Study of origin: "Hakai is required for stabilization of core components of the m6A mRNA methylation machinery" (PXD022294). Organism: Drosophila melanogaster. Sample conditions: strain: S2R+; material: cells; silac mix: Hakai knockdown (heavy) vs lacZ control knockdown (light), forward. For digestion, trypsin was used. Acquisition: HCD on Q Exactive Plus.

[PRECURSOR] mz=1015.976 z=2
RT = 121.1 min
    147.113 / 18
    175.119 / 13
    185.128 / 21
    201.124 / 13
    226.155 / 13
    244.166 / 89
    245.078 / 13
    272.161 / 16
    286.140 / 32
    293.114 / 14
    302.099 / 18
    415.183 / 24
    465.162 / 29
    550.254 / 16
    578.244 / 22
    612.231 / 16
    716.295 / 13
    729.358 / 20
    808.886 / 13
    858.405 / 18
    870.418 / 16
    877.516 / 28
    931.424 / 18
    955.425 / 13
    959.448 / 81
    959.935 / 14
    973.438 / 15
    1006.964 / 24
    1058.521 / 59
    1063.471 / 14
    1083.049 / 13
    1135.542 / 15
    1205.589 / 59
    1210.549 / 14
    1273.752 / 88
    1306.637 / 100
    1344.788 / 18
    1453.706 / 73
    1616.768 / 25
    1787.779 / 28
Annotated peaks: y1 = 147.113, y2 = 244.166, y5 = 729.358, y6 = 858.405, y7 = 959.448, y8 = 1058.521, y9 = 1205.589, y10 = 1306.637, y11 = 1453.706, y12 = 1616.768, y12++ = 808.886, b3 = 286.140, b4 = 415.183, b5 = 578.244, b8 = 973.438, b14 = 1787.779, y2-H2O = 226.155, b8-H2O = 955.425, a5 = 550.254, p-H2O++ = 1006.964, int VT = 201.124, int DE = 245.078, int EY = 293.114, int GDE = 302.099, int GDEY = 465.162
What it could be: {"IGDEYFTFVTEC[Nethylmaleimide]KEPK": "99%"}
PTMs: N-ethylmaleimide on C12 | Intensity explained: 72% | Bonds covered: 11 of 15 | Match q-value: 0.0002 | Protein match: T-complex protein 1 subunit gamma (CCT3, P48605) | Species: Drosophila melanogaster | Residues whose order the peaks leave open: I1-D3, C12-E14